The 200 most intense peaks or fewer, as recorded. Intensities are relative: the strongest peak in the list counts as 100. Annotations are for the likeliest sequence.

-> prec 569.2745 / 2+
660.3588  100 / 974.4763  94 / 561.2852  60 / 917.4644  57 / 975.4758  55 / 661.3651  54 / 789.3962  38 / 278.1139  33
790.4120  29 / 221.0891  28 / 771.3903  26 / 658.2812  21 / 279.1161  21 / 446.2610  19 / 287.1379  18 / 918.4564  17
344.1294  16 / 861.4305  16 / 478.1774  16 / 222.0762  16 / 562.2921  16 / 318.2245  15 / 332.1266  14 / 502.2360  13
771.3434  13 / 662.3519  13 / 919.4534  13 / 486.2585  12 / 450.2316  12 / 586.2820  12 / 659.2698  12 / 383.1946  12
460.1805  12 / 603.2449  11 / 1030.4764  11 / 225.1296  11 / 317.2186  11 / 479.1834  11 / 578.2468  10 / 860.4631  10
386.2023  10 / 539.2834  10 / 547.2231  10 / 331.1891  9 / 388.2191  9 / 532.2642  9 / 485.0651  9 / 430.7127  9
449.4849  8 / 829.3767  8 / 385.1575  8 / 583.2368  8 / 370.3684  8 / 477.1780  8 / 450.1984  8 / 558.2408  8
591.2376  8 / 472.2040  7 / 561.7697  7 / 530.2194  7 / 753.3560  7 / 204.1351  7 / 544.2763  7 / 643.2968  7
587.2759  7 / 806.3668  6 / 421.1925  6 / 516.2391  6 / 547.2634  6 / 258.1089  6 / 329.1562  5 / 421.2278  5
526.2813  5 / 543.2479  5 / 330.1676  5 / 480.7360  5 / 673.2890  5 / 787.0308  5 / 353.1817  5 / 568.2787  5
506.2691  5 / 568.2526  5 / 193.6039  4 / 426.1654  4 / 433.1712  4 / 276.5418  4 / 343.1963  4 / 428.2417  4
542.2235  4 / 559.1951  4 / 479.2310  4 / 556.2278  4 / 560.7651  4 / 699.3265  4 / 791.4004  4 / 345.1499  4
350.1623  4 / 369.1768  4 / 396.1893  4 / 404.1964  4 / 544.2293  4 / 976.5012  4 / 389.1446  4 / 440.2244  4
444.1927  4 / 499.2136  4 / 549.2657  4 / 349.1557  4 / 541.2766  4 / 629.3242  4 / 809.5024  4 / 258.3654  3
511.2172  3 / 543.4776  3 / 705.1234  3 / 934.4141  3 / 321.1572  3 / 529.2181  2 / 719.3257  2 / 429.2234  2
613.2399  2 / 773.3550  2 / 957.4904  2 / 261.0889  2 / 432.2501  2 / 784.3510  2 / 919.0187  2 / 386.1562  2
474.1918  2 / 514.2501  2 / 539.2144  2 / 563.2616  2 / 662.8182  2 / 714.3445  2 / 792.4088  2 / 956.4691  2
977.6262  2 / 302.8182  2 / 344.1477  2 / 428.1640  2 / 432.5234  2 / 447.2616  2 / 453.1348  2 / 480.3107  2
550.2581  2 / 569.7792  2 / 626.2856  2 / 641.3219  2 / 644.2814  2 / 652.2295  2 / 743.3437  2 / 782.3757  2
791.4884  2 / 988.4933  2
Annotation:
204.1351: y2+
221.0891: b2+
258.1089: GAE internal
278.1139: b3+
317.2186: y3+
321.1572: a4+
344.1477: EVD internal
349.1557: b4+
386.2023: y7-H2O++
446.2610: y4+
447.2616: y4+ iso1
450.2316: y9-H2O++
460.1805: b5-H2O+
479.2310: y10-NH3++
560.7651: prec-NH3++
561.2852: y5+
562.2921: y5+ iso1
660.3588: y6+
661.3651: y6+ iso1
771.3903: y7-H2O+
789.3962: y7+
917.4644: y9+
934.4141: b9+
956.4691: y10-H2O+
974.4763: y10+
975.4758: y10+ iso1
Proposed sequence: YGGAEVDELGK, high, 99%
Chemical formula: C49H76N12O19; Matched intensity: 45%; Backbone bonds with an ion: 9 of 10; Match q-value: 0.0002

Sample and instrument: Organism of origin: Ovis aries. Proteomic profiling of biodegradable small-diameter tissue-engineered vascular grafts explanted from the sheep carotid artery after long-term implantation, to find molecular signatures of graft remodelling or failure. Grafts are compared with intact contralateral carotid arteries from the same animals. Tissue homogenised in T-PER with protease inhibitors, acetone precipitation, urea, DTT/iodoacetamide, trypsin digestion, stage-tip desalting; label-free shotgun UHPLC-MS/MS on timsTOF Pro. Proteins were proteolysed with trypsin. Run on timsTOF Pro.